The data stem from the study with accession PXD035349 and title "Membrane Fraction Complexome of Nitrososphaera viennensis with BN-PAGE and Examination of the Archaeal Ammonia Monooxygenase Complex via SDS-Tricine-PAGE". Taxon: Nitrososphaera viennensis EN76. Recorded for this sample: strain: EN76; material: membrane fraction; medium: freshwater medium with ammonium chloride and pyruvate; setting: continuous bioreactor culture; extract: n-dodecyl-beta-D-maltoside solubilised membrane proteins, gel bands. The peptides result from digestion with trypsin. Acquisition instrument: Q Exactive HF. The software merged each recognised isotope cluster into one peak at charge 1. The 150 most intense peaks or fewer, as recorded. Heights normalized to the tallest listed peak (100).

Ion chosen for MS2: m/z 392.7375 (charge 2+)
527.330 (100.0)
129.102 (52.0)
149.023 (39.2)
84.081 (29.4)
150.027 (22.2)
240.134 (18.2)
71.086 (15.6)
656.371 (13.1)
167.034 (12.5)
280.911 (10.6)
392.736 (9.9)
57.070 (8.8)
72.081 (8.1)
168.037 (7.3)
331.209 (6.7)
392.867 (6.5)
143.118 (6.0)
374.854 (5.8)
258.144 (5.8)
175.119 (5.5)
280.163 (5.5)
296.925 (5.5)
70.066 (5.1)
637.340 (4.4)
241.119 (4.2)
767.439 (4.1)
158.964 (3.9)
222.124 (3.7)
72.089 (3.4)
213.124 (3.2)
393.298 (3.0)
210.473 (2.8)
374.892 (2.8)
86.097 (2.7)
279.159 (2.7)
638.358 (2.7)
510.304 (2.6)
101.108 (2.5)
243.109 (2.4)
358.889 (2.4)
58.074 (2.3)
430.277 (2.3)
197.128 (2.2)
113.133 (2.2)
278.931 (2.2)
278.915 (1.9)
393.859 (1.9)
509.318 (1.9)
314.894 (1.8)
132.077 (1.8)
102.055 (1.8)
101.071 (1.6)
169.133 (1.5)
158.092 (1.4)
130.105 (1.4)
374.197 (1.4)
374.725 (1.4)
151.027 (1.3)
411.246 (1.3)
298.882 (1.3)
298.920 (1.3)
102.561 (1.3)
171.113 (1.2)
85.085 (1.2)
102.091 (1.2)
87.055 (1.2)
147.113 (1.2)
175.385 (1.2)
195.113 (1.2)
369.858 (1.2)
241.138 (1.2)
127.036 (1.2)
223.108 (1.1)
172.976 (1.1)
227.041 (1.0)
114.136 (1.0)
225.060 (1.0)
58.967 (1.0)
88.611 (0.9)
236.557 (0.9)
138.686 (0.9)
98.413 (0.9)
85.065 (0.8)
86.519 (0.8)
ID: KEPVGVR
Conf.: 99%
Modified residues: none
Chemical formula: C34H61N11O10
Monoisotopic mass: 783.4603 Da
Precursor error: +0.2 ppm
Intensity explained: 43%
Cleavages seen: 5 of 6
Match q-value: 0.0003
Protein: Regulatory protein, ArsR (NVIE_004970, A0A060HN93)
Observed mass: 783.460 Da
Assignments:
175.119  y1
331.209  y3
430.277  y4
527.330  y5
656.371  y6
258.144  b2
158.092  y1-NH3
510.304  y5-NH3
638.358  y6-H2O
240.134  b2-H2O
241.119  b2-NH3
101.108  a1
392.736  parent^2+
70.066  imm(P)
72.081  imm(V)
84.081  imm(K-NH3)
102.055  imm(E)
85.085  imm(K-NH3) M+1
241.138  b2-H2O M+1